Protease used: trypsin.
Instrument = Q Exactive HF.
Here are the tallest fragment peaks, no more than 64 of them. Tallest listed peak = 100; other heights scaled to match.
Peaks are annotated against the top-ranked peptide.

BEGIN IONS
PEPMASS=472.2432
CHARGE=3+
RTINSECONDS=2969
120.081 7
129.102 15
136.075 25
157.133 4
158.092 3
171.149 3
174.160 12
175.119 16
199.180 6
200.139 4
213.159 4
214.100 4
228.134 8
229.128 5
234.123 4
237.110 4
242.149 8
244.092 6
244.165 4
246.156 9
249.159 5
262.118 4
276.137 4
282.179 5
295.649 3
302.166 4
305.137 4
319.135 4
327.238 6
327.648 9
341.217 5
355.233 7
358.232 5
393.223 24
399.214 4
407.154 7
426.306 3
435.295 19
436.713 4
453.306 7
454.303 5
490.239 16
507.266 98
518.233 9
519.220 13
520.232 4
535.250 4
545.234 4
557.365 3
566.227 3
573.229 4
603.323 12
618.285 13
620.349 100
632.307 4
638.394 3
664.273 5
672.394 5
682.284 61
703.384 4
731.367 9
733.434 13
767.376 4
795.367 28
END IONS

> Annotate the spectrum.
120.081	F immonium
136.075	Y immonium
158.092	y1-NH3
175.119	y1
200.139	internal LN-CO
228.134	internal LN
229.128	y2-NH3
234.123	internal NF-CO
244.092	internal DGA
246.156	y2
262.118	internal NF
276.137	b2
302.166	y5-NH3^2
341.217	internal ILN
393.223	y3
407.154	internal DGAY
490.239	y4-NH3
507.266	y4
519.220	b5
603.323	y5-NH3
618.285	b6-CH4SO
620.349	y5
664.273	b6-H2O
682.284	b6
731.367	b7-CH4SO
733.434	y6
767.376	a7
795.367	b7

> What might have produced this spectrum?
#1 M(ox)KDGAYILNFAR: high